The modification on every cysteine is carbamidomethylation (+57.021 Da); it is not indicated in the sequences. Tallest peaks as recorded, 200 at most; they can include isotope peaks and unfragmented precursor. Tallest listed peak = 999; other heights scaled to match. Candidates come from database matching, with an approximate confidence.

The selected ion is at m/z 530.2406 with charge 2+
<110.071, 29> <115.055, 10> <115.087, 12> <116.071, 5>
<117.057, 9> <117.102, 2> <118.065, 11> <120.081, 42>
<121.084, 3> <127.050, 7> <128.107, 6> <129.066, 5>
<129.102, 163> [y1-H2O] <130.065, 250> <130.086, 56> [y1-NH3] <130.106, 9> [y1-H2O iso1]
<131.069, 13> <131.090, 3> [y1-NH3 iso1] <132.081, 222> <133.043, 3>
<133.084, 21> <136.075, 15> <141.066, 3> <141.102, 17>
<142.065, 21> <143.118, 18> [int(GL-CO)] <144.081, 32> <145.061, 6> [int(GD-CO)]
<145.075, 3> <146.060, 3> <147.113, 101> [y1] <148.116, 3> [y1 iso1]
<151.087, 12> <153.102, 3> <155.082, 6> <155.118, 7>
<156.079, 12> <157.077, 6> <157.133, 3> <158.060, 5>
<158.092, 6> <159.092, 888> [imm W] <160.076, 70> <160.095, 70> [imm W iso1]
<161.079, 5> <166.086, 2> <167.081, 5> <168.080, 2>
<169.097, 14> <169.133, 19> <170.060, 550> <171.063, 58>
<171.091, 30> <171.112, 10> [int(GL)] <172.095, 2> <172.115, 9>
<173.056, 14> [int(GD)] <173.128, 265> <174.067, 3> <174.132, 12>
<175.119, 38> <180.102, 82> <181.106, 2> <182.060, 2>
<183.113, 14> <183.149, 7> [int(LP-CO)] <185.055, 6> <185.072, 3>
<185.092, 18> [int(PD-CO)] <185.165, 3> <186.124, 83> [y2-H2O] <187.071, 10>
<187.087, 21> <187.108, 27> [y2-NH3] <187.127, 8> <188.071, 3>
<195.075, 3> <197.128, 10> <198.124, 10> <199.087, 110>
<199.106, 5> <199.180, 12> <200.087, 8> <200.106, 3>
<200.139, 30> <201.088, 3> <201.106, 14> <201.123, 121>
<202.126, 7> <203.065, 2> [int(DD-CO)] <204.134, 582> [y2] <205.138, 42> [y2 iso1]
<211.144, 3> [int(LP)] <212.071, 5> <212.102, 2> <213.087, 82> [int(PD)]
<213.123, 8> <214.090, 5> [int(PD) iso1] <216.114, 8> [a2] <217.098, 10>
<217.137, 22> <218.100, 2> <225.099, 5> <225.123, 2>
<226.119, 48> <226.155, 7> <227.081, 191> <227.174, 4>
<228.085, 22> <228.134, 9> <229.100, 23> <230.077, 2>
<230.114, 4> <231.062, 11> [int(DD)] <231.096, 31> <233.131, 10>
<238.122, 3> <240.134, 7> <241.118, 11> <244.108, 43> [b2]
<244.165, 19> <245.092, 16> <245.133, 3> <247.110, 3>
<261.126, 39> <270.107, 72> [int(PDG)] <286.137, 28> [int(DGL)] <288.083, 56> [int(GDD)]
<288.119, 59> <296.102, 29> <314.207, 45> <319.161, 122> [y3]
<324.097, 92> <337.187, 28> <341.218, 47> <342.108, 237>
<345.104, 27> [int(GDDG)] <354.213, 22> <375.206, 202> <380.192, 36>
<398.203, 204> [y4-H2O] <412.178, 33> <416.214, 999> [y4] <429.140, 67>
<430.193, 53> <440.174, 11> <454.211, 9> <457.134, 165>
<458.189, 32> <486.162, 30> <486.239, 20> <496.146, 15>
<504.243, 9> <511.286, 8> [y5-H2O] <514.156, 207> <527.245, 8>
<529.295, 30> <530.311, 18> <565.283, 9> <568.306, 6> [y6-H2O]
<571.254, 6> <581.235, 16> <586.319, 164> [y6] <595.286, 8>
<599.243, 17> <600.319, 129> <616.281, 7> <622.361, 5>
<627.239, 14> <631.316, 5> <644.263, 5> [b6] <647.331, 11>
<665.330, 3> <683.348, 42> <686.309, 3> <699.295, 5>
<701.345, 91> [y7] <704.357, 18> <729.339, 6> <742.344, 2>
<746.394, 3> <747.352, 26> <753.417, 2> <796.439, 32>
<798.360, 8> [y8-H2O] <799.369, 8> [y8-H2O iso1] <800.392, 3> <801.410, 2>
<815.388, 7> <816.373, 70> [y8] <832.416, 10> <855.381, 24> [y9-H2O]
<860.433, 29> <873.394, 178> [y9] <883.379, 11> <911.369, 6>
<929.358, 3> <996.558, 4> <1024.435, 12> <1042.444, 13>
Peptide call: WGDDGLPDGK
Probability correct: 99%
Mods: none
Molecular formula: C46H66N12O17
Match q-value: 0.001
Residues the ladder does not order: G5-L6

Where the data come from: Species in the dataset: Spodoptera frugiperda and Trichoplusia ni. The protease used was trypsin. Processing: isotope clusters collapsed and converted to charge 1; other peaks left as measured.